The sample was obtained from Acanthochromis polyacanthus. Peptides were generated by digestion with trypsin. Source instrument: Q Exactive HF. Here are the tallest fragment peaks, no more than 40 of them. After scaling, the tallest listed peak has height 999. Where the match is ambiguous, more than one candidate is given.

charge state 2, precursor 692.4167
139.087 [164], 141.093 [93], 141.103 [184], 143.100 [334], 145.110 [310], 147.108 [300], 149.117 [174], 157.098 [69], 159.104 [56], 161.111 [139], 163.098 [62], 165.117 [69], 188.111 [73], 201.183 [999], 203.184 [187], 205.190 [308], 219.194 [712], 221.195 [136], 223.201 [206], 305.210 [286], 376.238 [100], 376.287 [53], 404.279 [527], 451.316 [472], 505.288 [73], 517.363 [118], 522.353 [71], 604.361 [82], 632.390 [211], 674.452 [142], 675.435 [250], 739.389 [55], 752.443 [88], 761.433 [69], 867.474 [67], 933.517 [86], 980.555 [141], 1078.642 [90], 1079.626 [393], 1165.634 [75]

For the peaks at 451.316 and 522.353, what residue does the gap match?
With a residue mass of 71.037, alanine (A) matches the gap of 71.037.

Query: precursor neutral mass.
1382.819 Da, obtained as 2 × (m/z − 1.00728).

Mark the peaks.
404.279  b1
451.316  y1
305.210  whole tag
632.390  b3
980.555  y6
517.363  b2
752.443  y4
933.517  b6
522.353  y2
761.433  b4
867.474  y5
376.287  a1

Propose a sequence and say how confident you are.
1. [iTRAQ8plex]-VLDETAK[iTRAQ8plex]: 99%

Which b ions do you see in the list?
b1, b2, b3, b4 and b6.

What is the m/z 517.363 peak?
For m/z 517.363, the assignment is b2: the first 2 residues (VL), charge 1+.

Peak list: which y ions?
y1, y2, y4, y5 and y6.